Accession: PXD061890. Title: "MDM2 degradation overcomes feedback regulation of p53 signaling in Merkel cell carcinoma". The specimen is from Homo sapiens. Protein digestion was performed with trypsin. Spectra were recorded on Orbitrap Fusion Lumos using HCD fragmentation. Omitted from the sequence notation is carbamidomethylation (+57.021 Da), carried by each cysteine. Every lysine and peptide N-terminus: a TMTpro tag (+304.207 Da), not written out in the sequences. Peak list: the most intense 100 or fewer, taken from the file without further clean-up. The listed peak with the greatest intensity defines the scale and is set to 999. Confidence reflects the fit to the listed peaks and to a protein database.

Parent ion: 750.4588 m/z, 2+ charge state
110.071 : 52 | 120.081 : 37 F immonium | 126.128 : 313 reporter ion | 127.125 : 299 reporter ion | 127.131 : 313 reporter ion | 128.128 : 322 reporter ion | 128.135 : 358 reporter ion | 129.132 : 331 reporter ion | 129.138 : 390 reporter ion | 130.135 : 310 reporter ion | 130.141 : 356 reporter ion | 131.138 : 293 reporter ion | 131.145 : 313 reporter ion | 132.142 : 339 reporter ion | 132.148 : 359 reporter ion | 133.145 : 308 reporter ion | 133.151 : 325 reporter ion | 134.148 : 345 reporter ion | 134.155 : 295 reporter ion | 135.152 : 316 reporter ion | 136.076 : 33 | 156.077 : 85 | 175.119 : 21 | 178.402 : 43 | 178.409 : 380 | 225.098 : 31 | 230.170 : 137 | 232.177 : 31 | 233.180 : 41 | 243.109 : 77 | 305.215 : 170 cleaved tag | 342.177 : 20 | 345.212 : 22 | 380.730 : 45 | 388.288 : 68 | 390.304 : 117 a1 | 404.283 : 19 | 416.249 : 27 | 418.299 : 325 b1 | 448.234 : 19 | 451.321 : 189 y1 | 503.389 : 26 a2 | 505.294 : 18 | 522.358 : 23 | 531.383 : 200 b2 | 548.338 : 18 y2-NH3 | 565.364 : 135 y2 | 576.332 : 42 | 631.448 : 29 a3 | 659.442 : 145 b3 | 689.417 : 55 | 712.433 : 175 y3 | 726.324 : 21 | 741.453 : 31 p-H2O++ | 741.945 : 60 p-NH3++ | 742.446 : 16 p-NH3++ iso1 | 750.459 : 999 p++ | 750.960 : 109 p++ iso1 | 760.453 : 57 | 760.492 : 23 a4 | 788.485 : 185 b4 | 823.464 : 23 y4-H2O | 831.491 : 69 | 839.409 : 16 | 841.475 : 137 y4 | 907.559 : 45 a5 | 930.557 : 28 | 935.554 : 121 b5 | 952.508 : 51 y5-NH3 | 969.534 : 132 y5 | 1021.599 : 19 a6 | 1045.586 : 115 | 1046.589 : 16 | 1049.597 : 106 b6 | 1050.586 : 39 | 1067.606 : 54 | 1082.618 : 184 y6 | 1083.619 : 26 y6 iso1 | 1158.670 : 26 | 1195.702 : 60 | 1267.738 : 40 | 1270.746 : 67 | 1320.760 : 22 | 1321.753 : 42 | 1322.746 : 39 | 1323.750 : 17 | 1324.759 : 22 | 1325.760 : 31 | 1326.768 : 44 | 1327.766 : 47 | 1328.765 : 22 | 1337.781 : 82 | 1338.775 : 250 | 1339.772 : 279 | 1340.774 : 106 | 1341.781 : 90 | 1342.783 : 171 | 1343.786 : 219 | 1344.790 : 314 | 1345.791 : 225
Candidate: LLQEFNK (confident)
Modified residues: only the fixed ones; Chemical formula: C57[13C]14H116N12[15N]4O18; Monoisotopic mass: 1498.9005 Da; Precursor error: +1.7 ppm; Bond coverage: 6 of 6; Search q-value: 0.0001; Protein match: Histone-lysine N-methyltransferase EHMT2 (EHMT2, Q96KQ7); Protein positions: 1002-1008; Organism: Homo sapiens; Observed mass: 1498.903 Da; Stretches of unproven order: none